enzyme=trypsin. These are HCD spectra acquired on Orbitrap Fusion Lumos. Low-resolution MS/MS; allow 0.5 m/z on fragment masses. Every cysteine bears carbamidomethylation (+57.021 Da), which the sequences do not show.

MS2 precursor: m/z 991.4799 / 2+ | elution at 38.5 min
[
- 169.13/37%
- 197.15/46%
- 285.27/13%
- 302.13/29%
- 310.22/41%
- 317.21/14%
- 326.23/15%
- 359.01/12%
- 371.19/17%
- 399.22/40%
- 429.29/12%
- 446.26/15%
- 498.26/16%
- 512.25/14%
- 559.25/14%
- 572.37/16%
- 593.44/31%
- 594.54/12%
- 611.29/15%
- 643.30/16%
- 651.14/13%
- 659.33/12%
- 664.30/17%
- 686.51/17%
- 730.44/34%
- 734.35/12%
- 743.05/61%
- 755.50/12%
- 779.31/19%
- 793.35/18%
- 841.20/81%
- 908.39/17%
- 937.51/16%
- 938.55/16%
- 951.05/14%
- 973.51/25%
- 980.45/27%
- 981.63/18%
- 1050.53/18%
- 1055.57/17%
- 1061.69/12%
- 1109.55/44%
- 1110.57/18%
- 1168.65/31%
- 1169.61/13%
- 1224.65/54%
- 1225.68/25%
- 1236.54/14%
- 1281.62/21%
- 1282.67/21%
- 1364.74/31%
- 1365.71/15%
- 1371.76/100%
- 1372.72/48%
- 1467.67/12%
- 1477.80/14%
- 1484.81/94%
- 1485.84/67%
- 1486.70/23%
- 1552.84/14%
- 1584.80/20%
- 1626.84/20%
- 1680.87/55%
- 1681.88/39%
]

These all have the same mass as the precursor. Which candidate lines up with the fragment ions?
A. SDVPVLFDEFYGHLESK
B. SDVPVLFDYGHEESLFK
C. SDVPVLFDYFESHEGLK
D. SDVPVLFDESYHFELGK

Pick D, SDVPVLFDESYHFELGK. Compare the matched b and y ions: 13 for A, 12 for B, 14 for C and 17 for D.

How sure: firm
Interpreted peaks: 317.21 = y3, 446.26 = y4, 593.44 = y5, 730.44 = y6, 980.45 = y8, 1109.55 = y9, 1224.65 = y10, 1371.76 = y11, 1484.81 = y12, 743.05 = y12(2+), 1680.87 = y14, 841.20 = y14(2+), 302.13 = b3, 399.22 = b4, 498.26 = b5, 611.29 = b6, 429.29 = y4-NH3, 1467.67 = y12-NH3, 371.19 = a4, 686.51 = y11(2+) or b12-H2O(2+), 594.54 = y5 isotope, 981.63 = y8 isotope, 1110.57 = y9 isotope, 1225.68 = y10 isotope, 1372.72 = y11 isotope, 1485.84 = y12 isotope, 1681.88 = y14 isotope